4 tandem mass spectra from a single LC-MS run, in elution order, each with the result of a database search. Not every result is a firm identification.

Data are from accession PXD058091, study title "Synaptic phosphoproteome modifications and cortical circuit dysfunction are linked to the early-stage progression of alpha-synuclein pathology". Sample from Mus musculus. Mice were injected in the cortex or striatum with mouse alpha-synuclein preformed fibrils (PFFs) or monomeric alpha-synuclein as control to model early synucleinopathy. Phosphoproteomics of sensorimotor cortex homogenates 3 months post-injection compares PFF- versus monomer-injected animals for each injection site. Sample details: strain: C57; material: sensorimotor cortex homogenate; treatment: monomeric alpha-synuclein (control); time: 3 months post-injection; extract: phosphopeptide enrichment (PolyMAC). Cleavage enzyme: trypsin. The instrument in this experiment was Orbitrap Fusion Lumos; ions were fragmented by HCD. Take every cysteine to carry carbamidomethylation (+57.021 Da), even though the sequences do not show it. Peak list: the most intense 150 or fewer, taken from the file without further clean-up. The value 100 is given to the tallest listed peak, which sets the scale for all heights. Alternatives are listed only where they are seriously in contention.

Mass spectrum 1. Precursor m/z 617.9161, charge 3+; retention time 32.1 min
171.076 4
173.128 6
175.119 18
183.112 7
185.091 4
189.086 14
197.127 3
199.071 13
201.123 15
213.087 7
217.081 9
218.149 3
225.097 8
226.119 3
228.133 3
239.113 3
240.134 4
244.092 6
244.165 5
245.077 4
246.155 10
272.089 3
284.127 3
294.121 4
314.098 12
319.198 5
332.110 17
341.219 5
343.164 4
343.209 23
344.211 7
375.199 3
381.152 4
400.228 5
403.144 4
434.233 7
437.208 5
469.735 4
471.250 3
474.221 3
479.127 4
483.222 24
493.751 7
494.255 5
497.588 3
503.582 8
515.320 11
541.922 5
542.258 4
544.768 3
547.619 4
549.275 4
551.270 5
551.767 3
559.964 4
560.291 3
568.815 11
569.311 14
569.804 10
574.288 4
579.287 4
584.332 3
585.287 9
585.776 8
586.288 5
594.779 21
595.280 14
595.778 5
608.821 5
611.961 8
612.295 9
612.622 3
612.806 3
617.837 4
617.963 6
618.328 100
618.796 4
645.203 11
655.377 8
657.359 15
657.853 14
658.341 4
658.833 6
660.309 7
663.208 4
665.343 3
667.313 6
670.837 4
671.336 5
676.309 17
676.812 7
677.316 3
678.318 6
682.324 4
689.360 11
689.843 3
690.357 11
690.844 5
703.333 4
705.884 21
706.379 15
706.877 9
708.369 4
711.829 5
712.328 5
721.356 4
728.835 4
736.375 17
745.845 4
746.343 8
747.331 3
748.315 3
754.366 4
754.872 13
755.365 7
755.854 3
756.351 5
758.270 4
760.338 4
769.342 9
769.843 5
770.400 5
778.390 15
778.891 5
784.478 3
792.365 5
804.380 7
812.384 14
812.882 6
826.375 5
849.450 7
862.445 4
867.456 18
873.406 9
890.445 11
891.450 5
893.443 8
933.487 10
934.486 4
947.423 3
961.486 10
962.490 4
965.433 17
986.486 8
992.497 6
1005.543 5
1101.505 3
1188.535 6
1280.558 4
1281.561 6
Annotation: y1 (175.119), a2 (189.086), b2-18 (199.071), b2 (217.081), y2 (246.155), b3-18 (314.098), b3 (332.110), y3 (375.199), b4 (403.144), y8-98(2+) (437.208), y9-98(2+) (493.751), y9-98(2+) isotope (494.255), y10-98(2+) (551.270), y10-98(2+) isotope (551.767), y11-98(2+) (594.779), y11-98(2+) isotope (595.280), y11-98(2+) 2nd isotope (595.778), y6-18 (671.336), y12-98(2+) (676.309), y12-98(2+) isotope (676.812), y12-98(2+) 2nd isotope (677.316), y6 (689.360), y13-98(2+) (711.829), y13-98(2+) isotope (712.328), y14-98(2+) (769.342), y14-98(2+) isotope (769.843), y7 (804.380), y8-98 (873.406), y9-98 (986.486), y10-98 (1101.505), y11-98 (1188.535)
Ranked matches:
* DTDAYSDLS(ph)DGEKEAR (0.99)
Formula: C71H111N20O36P
Bonds covered: 8 of 15
Taxon: Mus musculus

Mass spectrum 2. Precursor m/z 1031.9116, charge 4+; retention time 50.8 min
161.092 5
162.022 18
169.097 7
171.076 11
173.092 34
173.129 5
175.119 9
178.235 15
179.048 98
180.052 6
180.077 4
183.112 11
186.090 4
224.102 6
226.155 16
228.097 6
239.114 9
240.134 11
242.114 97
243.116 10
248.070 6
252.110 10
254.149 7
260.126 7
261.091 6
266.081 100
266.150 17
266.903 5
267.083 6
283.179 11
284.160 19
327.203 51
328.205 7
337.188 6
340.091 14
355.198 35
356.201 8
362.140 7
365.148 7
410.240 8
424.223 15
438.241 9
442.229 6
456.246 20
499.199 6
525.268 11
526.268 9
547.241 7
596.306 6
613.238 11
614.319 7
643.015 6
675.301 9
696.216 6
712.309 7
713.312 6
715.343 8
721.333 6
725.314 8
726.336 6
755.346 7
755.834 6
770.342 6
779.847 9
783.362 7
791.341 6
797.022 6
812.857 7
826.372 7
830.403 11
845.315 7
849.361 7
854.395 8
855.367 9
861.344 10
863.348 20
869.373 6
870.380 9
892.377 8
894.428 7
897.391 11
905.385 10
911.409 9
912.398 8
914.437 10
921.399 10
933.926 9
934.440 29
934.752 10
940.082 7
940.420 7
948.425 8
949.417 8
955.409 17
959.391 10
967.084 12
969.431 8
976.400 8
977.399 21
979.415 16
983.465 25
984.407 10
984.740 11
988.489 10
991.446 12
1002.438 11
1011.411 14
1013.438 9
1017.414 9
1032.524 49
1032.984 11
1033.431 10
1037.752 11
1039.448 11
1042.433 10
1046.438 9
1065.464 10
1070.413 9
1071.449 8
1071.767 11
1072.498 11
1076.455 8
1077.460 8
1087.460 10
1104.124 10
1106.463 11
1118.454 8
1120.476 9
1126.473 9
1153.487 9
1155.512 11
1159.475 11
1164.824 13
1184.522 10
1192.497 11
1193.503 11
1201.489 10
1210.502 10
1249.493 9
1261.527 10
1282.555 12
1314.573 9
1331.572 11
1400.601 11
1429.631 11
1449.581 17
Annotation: b2 (173.092), y1 (179.048), y1 isotope (180.052), b3-98 (242.114), b3-98 isotope (243.116), y2-18 (248.070), internal TSA (260.126), y2 (266.081), y2 isotope (267.083), b3 (340.091), b4-98 (355.198), b4-98 isotope (356.201), internal TME (362.140), y3 (365.148), b5-98 (456.246), internal HTME (499.199), b7-98 (614.319), y13(2+) (725.314), y7-18 (845.315), y7 (863.348), y8-18 (959.391), y8 (977.399), b19(2+) (1017.414), y9 (1076.455), y9 isotope (1077.460), y22-18(2+) (1201.489), y11 (1261.527), y13 (1449.581)
Ranked matches:
* TAS(ph)LTSASS(ph)VDGSRPQPCAHSDSSEGMGQVNHTMEVSC (0.15)
* TAS(ph)LTSAS(ph)SVDGSRPQPCAHSDSSEGMGQVNHTMEVSC (0.15)
* TAS(ph)LTS(ph)ASSVDGSRPQPCAHSDSSEGMGQVNHTMEVSC (0.10)
* TAS(ph)LTSASSVDGSRPQPCAHS(ph)DSSEGMGQVNHTMEVSC (0.10)
The peaks do not settle the modification site.

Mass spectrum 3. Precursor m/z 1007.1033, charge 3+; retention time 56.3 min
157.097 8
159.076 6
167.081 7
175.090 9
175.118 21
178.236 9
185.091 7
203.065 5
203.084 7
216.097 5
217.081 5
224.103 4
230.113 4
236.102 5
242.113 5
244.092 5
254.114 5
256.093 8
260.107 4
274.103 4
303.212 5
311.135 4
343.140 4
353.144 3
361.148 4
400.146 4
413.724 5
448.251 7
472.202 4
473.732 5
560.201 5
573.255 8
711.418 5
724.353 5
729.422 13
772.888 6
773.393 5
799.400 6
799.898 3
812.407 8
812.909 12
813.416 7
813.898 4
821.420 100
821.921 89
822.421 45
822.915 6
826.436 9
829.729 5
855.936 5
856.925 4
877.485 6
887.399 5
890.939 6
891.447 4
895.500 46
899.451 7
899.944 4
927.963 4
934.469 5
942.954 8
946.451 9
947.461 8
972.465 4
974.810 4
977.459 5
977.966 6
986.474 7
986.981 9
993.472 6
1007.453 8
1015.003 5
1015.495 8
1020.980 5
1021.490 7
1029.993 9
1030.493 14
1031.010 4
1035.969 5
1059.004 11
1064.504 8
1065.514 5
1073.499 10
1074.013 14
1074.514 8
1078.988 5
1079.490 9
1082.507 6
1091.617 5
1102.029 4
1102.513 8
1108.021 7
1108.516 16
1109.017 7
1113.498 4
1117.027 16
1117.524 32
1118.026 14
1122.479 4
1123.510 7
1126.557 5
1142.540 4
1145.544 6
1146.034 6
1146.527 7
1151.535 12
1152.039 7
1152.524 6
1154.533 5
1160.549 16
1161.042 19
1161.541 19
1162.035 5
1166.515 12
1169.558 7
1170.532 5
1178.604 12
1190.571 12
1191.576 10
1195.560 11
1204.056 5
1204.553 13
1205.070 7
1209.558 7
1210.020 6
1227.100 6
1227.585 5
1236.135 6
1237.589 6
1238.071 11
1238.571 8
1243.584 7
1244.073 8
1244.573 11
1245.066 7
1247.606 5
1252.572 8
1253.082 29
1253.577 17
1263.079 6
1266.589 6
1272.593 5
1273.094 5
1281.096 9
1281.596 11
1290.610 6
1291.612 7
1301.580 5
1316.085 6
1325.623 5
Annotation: b2 (159.076), y1 (175.118), internal SGP-18 (224.103), internal SGP (242.113), b3-18 (256.093), b3 (274.103), b5-18 (400.146), y3 (472.202), y7(2+) (473.732), y4 (573.255), y11(2+) (724.353), y12(2+) (772.888), y12(2+) isotope (773.393), y13-18(2+) (812.407), y13-17(2+) (812.909), y13-17(2+) isotope (813.416), y13(2+) (821.420), y13(2+) isotope (821.921), y13(2+) 2nd isotope (822.421), y13(2+) 3rd isotope (822.915), y14-98(2+) (855.936), y15-98(2+) (899.451), y16-98(2+) (942.954), y7 (946.451), y7 isotope (947.461), y17-98(2+) (986.474), y17-98(2+) isotope (986.981), y18-98(2+) (1029.993), y18-98(2+) isotope (1030.493), y19-98(2+) (1073.499), y18(2+) (1078.988), y18(2+) isotope (1079.490), y19-18(2+) (1113.498), y20-98(2+) (1117.027), y20-98(2+) isotope (1117.524), y20-98(2+) 2nd isotope (1118.026), y19(2+) (1122.479), y21-98(2+) (1160.549), y21-98(2+) isotope (1161.042), y21-98(2+) 2nd isotope (1161.541), y21-98(2+) 3rd isotope (1162.035), y9 (1190.571), y9 isotope (1191.576), y22-98(2+) (1204.056), y22-98(2+) isotope (1204.553), y23-98(2+) (1252.572), y24-98(2+) (1281.096), y24-98(2+) isotope (1281.596), y10 (1291.612), y23(2+) (1301.580)
Ranked matches:
* ASDSGPSSSSSSSSS(ph)PPRTPFPYITCHR (0.90)
* ASDSGPSSSSSSSS(ph)SPPRTPFPYITCHR (0.05)
The peaks do not settle the modification site.
Formula: C122H188N37O49PS
Bonds covered: 14 of 27
Taxon: Mus musculus

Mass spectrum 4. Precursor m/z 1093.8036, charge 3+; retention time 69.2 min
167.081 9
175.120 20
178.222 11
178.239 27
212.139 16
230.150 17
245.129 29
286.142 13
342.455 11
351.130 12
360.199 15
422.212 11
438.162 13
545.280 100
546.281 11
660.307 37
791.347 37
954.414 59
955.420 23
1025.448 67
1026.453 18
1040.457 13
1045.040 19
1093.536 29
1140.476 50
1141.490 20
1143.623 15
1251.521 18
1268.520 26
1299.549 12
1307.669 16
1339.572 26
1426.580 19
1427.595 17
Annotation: no ion series assigned
Ranked matches: unassigned